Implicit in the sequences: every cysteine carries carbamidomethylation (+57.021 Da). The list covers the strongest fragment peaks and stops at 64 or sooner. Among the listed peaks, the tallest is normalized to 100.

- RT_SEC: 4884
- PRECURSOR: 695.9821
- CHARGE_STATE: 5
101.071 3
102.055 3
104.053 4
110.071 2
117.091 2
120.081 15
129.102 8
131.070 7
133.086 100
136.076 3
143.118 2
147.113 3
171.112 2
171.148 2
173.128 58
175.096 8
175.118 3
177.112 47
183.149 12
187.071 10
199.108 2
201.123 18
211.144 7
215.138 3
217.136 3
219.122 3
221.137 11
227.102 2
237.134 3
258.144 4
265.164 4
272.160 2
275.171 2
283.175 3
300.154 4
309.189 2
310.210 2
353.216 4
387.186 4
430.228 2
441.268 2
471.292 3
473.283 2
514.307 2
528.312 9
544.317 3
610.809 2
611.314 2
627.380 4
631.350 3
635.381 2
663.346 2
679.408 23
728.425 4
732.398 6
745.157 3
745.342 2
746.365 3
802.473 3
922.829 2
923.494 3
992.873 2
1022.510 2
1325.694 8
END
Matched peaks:
y1	147.113
y2	275.171
y4	471.292
y5	528.312
y6	627.380
y7	728.425
y12	1325.694
y12++	663.346
y25+++	922.829
y27+++	992.873
b2	201.123
b3	258.144
b4	387.186
y1-H2O	129.102
a2	173.128
int. LGE	300.154
int. PIV	310.210
int. VGPV	353.216
Q immonium	101.071
E immonium	102.055
Putative IDs: {"SLGEIPIVESEIKKEAGELKPEEEITVGPVQK": "90%"}
Calculated mass: 3474.8709 Da; Precursor mass error: +0.9 ppm; Intensity explained: 31%; Cleavages seen: 12 of 31; Protein: Coatomer subunit beta (COPB1, P53618); Position in protein: 482-513; Species: Homo sapiens; Observed mass: 3474.874 Da; Order not shown by the fragments: S1-L2, P6-I7, V8-K20, P21-I25, P29-V30

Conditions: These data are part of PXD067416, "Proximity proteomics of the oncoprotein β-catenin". The material is from Homo sapiens. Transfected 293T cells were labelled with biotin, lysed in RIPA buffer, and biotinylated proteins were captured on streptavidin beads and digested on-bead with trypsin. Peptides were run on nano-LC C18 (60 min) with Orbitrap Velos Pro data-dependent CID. Recorded for this sample: strain: HEK293T; material: cells, streptavidin pull-down of biotinylated proteins; treatment: biotin; dose: 500 µM biotin; time: 3 h biotin labelling; medium: DMEM with 10% fetal bovine serum. The peptides come from proteins digested with trypsin. Recorded with HCD fragmentation (instrument: LTQ Orbitrap Velos).